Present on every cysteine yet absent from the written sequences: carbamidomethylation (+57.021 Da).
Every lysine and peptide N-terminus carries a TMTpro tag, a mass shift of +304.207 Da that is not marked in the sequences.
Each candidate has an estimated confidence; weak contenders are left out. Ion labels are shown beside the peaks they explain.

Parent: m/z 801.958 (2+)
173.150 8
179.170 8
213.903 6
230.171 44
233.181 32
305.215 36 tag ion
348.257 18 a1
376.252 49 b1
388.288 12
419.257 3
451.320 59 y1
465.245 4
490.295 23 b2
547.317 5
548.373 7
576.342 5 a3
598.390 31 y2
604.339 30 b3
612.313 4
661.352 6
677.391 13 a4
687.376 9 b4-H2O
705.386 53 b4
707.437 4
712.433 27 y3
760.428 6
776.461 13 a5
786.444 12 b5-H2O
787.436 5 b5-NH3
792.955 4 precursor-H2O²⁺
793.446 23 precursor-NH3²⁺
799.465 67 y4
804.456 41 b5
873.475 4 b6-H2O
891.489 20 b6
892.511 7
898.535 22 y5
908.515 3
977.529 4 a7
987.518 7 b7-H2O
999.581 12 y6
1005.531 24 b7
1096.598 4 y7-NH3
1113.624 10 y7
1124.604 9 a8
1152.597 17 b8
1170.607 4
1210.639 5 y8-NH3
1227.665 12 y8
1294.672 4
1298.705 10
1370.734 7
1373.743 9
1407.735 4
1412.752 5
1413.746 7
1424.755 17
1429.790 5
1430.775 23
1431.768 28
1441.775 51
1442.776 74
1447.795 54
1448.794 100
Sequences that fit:
1. ANNTVSNFK, probability 99%
Modifications: only the fixed ones | Molecular formula: C58[13C]14H117N15[15N]4O21 | Calculated mass: 1601.9023 Da | Explained intensity: 54% | Backbone bonds with an ion: 8 of 8 | Protein match: Heat shock protein 105 kDa (HSPH1, Q92598) | Taxon: Homo sapiens | Neutral mass: 1601.901 Da | Residues the ladder does not order: none

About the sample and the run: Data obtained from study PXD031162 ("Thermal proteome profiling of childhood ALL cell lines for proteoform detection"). Origin (species): Homo sapiens. The protease here was trypsin. Mass spectrometer: Q Exactive HF. Fragmentation method: HCD.